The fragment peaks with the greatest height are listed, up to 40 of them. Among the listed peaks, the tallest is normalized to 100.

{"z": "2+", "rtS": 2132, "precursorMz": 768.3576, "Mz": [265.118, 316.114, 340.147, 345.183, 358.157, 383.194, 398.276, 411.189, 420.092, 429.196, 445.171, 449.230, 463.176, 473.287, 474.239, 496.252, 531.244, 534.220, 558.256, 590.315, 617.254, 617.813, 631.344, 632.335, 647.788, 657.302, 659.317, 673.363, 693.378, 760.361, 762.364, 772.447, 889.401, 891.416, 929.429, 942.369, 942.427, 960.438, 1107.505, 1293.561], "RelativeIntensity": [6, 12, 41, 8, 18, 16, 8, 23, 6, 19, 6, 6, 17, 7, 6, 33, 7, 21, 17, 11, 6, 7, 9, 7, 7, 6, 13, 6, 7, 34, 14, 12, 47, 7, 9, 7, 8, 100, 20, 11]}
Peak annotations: y8 960.44 | y7 889.40 | b3-H2O 340.15 | y6 760.36 | y4 496.25 | b4-H2O 411.19 | y9 1107.51 | b4 429.20 | b3 358.16 | b5-H2O 558.26 | y5 659.32 | y11 1293.56 | y8-H2O 942.43 | internal-TY 265.12
Possible peptides:
* EIDAFAETYGYTR | 99%
Calculated mass: 1534.6940 Da
Mass error: +4.3 ppm
Matched intensity: 62%
Protein's organism: Caulobacter vibrioides
Residues the ladder does not order: E1-I2, G10-R13

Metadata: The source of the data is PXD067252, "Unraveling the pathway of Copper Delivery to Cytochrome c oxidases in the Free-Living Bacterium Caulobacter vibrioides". This one is from Caulobacter vibrioides NA1000. Conditions of this sample: strain: NA1000; material: whole cells. The enzyme used for digestion was trypsin. MS/MS acquired on timsTOF Pro.